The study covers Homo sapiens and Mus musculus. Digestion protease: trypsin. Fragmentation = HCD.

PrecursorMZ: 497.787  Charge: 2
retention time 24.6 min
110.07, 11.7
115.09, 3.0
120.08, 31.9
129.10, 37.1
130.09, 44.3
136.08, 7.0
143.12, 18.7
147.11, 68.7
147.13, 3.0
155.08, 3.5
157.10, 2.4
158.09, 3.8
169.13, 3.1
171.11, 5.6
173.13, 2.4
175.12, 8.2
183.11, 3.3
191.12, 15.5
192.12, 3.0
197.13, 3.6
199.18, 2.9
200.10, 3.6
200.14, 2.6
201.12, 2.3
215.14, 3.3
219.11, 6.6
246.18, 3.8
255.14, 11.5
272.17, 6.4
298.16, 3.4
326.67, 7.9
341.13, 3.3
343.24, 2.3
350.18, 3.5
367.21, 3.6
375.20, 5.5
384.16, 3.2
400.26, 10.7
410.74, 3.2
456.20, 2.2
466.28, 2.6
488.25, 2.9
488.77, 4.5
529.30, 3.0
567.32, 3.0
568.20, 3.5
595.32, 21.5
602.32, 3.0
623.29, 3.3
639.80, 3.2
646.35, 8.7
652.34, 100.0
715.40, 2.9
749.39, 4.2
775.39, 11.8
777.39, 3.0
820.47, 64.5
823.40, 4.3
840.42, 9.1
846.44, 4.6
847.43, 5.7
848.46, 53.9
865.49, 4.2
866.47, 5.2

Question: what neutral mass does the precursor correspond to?
It is 993.559 Da, since (m/z − 1.00728) × 2 gives that value.

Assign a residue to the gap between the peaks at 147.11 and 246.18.
They sit 99.07 apart, and that matches valine (V) (residue mass 99.07).

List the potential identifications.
{"(pyro)-QVRVEGPVK": 0.99}

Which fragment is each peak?
129.10 y_1-H2O, 130.09 y_1-NH3, 147.11 y_1, 155.08 internal-GP, 169.13 internal-PV-CO, 183.11 a_2, 197.13 internal-PV, 246.18 y_2, 298.16 b_5^2, 326.67 b_6^2, 343.24 y_3, 350.18 b_3-NH3, 367.21 b_3, 375.20 b_7^2, 400.26 y_4, 466.28 b_4, 529.30 y_5, 595.32 b_5, 652.34 b_6, 749.39 b_7, 820.47 a_8, 848.46 b_8

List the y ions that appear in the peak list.
y1, y2, y3, y4 and y5.

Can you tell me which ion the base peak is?
It is b_6 at m/z 652.34: the first 6 residues (QVRVEG), charge 1+.

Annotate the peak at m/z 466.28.
mz=466.28; ion=b_4; description=the first 4 residues (QVRV), charge 1+

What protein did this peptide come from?
Pyridoxine-5'-phosphate oxidase (PNPO, Q9NVS9, Homo sapiens), residues 139 to 147 (shared; other genes: 1).